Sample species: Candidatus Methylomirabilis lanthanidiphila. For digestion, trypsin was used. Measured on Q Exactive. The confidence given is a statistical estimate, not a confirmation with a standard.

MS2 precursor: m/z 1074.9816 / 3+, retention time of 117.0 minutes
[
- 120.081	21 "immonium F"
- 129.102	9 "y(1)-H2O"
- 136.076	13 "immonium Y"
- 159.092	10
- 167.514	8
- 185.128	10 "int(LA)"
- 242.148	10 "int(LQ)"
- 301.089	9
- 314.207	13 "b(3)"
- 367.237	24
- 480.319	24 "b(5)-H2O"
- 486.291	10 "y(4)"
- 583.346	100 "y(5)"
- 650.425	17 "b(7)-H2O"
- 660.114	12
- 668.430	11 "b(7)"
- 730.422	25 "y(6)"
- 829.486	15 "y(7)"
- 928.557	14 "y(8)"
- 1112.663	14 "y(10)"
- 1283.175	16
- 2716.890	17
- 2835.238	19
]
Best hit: LSILALGIMPYISASIILQLLAVVFPPLEK 90%
Modifications: none
Chemical formula: C156H260N32O38S
Calculated mass: 3221.9117 Da
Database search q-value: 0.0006
Taxon: Candidatus Methylomirabilis
Residues the ladder does not order: L1-I3, L4-G7, I8-L20, L21-A22, P27-K30